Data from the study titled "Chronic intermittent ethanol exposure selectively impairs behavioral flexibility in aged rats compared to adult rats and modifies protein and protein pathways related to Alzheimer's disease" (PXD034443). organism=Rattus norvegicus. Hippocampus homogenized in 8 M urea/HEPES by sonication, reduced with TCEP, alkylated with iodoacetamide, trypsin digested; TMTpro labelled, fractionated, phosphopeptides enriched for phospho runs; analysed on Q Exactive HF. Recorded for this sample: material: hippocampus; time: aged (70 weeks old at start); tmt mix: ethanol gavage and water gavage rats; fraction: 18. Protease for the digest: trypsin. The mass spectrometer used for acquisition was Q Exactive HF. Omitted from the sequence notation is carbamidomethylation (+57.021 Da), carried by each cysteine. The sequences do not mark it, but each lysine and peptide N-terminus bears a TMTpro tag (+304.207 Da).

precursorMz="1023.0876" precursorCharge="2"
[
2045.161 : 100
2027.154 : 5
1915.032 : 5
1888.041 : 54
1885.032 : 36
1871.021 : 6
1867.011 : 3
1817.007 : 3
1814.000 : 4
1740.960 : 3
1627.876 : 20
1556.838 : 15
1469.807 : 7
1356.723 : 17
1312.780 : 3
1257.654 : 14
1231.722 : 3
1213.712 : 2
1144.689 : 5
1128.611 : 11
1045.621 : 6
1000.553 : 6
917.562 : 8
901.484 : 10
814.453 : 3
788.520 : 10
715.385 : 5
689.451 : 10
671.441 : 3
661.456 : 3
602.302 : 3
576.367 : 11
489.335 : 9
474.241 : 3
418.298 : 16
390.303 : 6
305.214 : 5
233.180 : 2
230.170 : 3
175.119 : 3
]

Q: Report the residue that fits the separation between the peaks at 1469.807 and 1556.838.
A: A gap of 87.031 fits serine (S), residue mass 87.032.

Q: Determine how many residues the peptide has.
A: Length: 16 residues.

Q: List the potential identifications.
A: LASIVEQVSVLQNQGR (prob. 0.99)

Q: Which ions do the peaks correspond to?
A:
175.119 y1+
305.214 tag ion
390.303 a1+
418.298 b1+
474.241 y4+
489.335 b2+
576.367 b3+
602.302 y5+
661.456 a4+
671.441 b4-H2O+
689.451 b4+
715.385 y6+
788.520 b5+
814.453 y7+
901.484 y8+
917.562 b6+
1000.553 y9+
1045.621 b7+
1128.611 y10+
1144.689 b8+
1213.712 b9-H2O+
1231.722 b9+
1257.654 y11+
1312.780 b10-H2O+
1356.723 y12+
1469.807 y13+
1556.838 y14+
1627.876 y15+
2045.161 precursor+

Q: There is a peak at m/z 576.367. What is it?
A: The m/z 576.367 peak is b3+, meaning the first 3 residues (LAS), charge 1+.

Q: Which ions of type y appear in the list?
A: y1, y4, y5, y6, y7, y8, y9, y10, y11, y12, y13, y14 and y15.

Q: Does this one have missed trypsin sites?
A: No.

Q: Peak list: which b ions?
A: b1, b2, b3, b4, b5, b6, b7, b8 and b9.